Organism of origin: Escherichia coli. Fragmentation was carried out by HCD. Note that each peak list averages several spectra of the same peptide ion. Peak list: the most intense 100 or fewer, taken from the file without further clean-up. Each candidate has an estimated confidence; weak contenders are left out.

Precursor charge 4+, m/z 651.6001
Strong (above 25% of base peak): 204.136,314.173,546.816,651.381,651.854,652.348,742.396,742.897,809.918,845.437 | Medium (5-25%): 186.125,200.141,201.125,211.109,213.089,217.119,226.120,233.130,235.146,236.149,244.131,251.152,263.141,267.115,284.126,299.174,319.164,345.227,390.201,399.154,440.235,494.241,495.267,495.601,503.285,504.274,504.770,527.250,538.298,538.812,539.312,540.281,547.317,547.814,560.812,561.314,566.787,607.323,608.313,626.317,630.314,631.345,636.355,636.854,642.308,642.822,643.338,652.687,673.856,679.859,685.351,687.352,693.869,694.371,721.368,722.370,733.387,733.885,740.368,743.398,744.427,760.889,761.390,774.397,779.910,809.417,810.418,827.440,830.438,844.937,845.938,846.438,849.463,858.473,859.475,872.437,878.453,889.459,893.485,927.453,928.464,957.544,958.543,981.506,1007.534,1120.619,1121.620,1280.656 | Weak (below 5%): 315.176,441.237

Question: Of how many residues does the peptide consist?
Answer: 24 residues in total.

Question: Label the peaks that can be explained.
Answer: 204.136 y2 | 319.164 y3 | 390.201 y4 | 503.285 y5 | 631.345 y6 | 744.427 y7 | 858.473 y8 | 957.544 y9 | 636.355 y12 2+ | 693.869 y13 2+ | 742.396 y14 2+ | 495.267 y14 3+ | 494.241 b4 | 607.323 b5 | 721.368 b6 | 849.463 b7 | 1007.534 b9 | 504.274 b9 2+ | 1120.619 b10 | 560.812 b10 2+ | 186.125 y2-H2O | 685.351 y13-NH3 2+ | 733.387 y14-H2O 2+ | 733.885 y14-NH3 2+ | 211.109 b2-NH3 | 200.141 a2 | 284.126 internal PDA | 399.154 internal PDAD | 527.250 internal PDADK | 626.317 internal PDADKV | 495.601 y14 3+ iso1 | 504.770 b9 2+ iso1 | 561.314 b10 2+ iso1 | 636.854 y12 2+ iso1 | 694.371 y13 2+ iso1 | 722.370 b6 iso1 | 742.897 y14 2+ iso1 | 743.398 y14 2+ iso2 | 859.475 y8 iso1 | 958.543 y9 iso1 | 1121.620 b10 iso1

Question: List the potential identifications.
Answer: VQEHLNKTGIPDADKVNIQIADGK, 0.99